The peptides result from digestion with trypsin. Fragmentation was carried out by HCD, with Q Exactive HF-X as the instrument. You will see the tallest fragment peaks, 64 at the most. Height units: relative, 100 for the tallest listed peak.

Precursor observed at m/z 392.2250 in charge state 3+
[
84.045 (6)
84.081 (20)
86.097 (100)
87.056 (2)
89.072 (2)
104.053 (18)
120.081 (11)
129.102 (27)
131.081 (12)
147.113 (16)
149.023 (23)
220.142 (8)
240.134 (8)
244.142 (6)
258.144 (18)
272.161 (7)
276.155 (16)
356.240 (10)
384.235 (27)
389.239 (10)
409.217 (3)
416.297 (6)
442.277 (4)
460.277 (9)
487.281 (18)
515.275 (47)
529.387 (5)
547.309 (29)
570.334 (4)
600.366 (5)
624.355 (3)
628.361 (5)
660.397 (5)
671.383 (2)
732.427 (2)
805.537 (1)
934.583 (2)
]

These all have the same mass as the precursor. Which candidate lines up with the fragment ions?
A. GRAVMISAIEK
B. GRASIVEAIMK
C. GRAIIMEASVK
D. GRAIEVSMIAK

Answer: A (GRAVMISAIEK). Matched fragment ions of the b and y series: 10 for A, 1 for B, 1 for C and 1 for D.

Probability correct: 0.99
Fragment annotation:
| m/z | ion |
|---|---|
| 84.045 | immonium E-H2O |
| 84.081 | immonium K-NH3 |
| 86.097 | immonium L/I |
| 104.053 | immonium M |
| 129.102 | y1-H2O |
| 147.113 | y1 |
| 258.144 | b5++ |
| 272.161 | internal ISA |
| 276.155 | y2 |
| 356.240 | a4 |
| 384.235 | b4 |
| 389.239 | y3 |
| 460.277 | y4 |
| 487.281 | a5 |
| 515.275 | b5 |
| 547.309 | y5 |
| 600.366 | a6 |
| 628.361 | b6 |
| 660.397 | y6 |